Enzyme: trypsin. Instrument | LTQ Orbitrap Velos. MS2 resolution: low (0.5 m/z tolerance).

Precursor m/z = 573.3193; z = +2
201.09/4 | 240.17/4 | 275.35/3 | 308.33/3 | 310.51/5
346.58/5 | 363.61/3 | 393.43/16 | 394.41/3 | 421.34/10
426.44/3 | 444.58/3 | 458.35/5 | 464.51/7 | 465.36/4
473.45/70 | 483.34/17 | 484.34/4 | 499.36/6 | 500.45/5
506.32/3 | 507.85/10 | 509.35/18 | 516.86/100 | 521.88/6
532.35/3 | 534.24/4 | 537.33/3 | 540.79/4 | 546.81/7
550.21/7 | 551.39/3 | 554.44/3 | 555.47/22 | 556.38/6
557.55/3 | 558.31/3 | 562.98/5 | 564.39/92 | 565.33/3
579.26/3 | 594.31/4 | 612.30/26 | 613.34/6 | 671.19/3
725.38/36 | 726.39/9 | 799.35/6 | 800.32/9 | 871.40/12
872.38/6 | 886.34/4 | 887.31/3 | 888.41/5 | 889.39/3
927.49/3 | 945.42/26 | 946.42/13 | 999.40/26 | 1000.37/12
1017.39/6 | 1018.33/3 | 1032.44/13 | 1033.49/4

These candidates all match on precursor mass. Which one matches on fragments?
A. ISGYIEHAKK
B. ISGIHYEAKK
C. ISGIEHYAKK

Answer: A

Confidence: 0.99
Explained peaks: y9²⁺ (516.86), precursor-H2O²⁺ (564.39), y8²⁺ (473.45), y6 (725.38), y8 (945.42), y5 (612.30), b9 (999.40), y4 (483.34), y9 (1032.44), y8 isotope (946.42), b9 isotope (1000.37), b8 (871.40), b4 (421.34), y9-H2O²⁺ (507.85), b7 (800.32), y6 isotope (726.39), y5 isotope (613.34), b8 isotope (872.38), y7 (888.41), b3-H2O (240.17), b2 (201.09), y9 isotope (1033.49), b5 (534.24), y4 isotope (484.34), y5-H2O (594.31), y7 isotope (889.39), y2 (275.35), y8-H2O (927.49)